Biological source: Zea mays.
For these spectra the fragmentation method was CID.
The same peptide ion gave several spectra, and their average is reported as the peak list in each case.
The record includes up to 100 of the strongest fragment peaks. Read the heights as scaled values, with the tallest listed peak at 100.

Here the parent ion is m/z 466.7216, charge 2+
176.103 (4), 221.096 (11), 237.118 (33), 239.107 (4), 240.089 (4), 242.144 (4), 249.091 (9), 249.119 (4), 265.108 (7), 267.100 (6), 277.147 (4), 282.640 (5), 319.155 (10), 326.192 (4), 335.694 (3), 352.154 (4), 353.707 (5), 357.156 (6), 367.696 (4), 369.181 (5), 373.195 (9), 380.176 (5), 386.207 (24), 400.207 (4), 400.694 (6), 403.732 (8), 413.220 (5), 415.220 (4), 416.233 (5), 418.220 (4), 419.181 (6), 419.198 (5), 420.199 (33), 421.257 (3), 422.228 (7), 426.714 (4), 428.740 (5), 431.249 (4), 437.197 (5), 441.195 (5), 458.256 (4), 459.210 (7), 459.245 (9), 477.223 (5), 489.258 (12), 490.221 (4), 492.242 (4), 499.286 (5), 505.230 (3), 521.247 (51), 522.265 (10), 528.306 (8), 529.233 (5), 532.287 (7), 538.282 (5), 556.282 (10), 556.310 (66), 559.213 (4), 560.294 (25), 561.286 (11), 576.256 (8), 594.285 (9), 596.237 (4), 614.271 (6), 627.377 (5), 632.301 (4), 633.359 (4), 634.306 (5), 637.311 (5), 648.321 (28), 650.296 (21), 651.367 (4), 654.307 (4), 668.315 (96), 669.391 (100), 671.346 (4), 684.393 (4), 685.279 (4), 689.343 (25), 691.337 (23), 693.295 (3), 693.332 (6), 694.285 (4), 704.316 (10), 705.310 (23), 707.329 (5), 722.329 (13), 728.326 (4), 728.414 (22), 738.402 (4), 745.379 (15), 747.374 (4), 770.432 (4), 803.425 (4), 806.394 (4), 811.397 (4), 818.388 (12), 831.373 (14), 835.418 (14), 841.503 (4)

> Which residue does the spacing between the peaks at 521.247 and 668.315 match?
That is a gap of 147.068, so it matches phenylalanine (F) (residue mass 147.068).

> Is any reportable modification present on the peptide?
No.

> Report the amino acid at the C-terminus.
Lysine, K.

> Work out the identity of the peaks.
668.315 -> y6 | 521.247 -> y5 | 420.199 -> y4 | 237.118 -> a2 | 831.373 -> y7 | 319.155 -> y3 | 614.271 -> b5

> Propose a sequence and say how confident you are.
TYFTTGDK
Conf.: firm
Other possibilities: none close

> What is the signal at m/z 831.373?
The peak at m/z 831.373 is assigned to y7, which represents the last 7 residues (YFTTGDK), charge 1+.

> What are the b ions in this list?
b5.